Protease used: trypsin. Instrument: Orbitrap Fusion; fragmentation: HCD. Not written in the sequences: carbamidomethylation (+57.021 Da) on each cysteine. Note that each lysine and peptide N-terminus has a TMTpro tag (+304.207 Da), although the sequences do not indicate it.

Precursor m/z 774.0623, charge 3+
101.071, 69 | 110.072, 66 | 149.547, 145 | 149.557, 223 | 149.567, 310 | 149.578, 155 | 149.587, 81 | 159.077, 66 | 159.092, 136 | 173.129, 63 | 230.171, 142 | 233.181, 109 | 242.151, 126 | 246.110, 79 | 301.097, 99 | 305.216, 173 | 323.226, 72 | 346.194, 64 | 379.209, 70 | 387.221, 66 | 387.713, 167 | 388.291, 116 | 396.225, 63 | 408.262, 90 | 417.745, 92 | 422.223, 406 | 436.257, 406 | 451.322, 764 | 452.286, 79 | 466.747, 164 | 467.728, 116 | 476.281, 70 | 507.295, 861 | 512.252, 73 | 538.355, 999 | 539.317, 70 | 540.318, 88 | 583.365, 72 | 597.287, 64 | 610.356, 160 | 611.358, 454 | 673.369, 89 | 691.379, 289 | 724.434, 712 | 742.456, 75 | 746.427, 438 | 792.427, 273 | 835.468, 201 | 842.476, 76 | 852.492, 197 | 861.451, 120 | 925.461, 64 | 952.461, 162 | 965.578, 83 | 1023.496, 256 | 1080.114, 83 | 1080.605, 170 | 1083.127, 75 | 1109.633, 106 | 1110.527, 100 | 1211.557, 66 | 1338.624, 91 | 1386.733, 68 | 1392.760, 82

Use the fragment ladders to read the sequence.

Precursor (3+) at m/z 774.0623: neutral mass 2319.165 Da.

Starting from water plus a proton (19.018), the y series reads from the C-terminus:
y1 451.322: +432.304 = K(+304.21)
y2 538.355: +87.033 = S
y3 724.434: +186.079 = W
y4 852.492: +128.058 = Q
y5 965.578: +113.086 = L/I
y7 1109.633: +144.055 = a mass that would fit G + S
Last y ion to whole peptide (MH+): 1210.54 = a gap, left open

b fragments, read from the N-terminus, starting with one proton (1.007):
b1 436.257: +435.250 = M with the terminal +304.21
b2 507.295: +71.038 = A
b4 691.379: +184.084 = a mass that would fit P + S
b5 792.427: +101.048 = T
b6 952.461: +160.034 = C(+57.02)
b7 1023.496: +71.035 = A
b8 1110.527: +87.031 = S

b 1110.527 plus y 1109.633 differs from the neutral mass plus two protons by 101.02 = T

So far the sequence reads MA<gap 184.084>TCAST<gap 144.055>LQWSK, with masses in place of the unread parts. Mass does not tell L from I, so L stands for either.

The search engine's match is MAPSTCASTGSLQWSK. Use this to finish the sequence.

184.084 = PS (calculated 184.085)
144.055 = GS (calculated 144.053)
Its calculated mass is 2319.185 Da, and the precursor gives 2319.165.

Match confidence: 0.90
Ion assignments: 538.355 y2, 507.295 b2, 451.322 y1, 724.434 y3, 436.257 b1, 691.379 b4, 792.427 b5, 1023.496 b7, 835.468 y4-NH3, 852.492 y4, 305.216 tag ion, 952.461 b6, 159.092 imm. W, 242.151 LQ internal, 1109.633 y7, 1110.527 b8, 417.745 y4-H2O 2+, 408.262 a1, 673.369 b4-H2O, 965.578 y5, 246.110 STG internal, 101.071 imm. Q, 159.077 AS internal